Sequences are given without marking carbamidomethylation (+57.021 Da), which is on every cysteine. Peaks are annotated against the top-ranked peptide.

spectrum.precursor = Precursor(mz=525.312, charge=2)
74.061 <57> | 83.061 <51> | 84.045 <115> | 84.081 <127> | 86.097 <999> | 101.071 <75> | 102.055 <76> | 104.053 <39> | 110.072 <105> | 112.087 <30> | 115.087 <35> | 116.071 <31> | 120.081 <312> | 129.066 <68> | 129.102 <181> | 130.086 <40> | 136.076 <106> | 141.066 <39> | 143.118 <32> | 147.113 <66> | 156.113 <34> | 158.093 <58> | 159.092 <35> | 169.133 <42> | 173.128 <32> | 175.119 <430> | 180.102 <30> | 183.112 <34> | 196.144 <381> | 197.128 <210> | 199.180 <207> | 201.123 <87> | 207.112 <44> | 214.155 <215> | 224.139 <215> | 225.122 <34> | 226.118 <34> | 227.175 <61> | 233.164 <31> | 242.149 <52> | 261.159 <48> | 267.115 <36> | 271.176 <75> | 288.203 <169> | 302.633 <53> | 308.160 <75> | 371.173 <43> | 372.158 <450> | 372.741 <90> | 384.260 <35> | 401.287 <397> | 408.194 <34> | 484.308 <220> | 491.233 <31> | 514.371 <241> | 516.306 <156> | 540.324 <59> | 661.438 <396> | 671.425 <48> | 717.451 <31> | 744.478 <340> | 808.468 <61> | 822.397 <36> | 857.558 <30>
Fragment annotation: 175.119 y1 +R, 288.203 y2 +L, 401.287 y3 +I, 514.371 y4 +I, 661.438 y5 +F, 808.468 y6 +M(ox), 242.149 b2 +QL, 158.093 y1-NH3, 271.176 y2-NH3, 384.260 y3-NH3, 744.478 y6-CH4SO, 857.558 y7-CH4SO, 224.139 b2-H2O, 225.122 b2-NH3, 371.173 b3-H2O, 372.158 b3-NH3, 101.071 a1, 214.155 a2, 516.306 parent-H2O++, 199.180 II-CO internal, 227.175 II internal, 233.164 FI-CO internal, 261.159 FI internal, 408.194 LM(ox)F internal, 84.045 imm Q-NH3, 86.097 imm L/I, 104.053 imm M, 112.087 imm R-NH3, 120.081 imm F
Sequence: QLM(ox)FIILR
Assignment confidence: firm, 99%
Other candidates: none close
Explained intensity: 67%
Cleavages seen: 6 of 7
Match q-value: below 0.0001
Observed mass: 1048.609 Da

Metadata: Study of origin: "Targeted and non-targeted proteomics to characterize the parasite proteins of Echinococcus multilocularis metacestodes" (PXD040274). Sample organism: Echinococcus multilocularis. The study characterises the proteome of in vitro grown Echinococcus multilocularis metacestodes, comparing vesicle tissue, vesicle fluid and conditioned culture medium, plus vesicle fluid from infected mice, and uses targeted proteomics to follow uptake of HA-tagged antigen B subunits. Sample details: material: metacestode vesicle tissue; method: nanoLC C18, Q Exactive, data-dependent label-free. The digest was prepared with trypsin. The fragments were produced by HCD.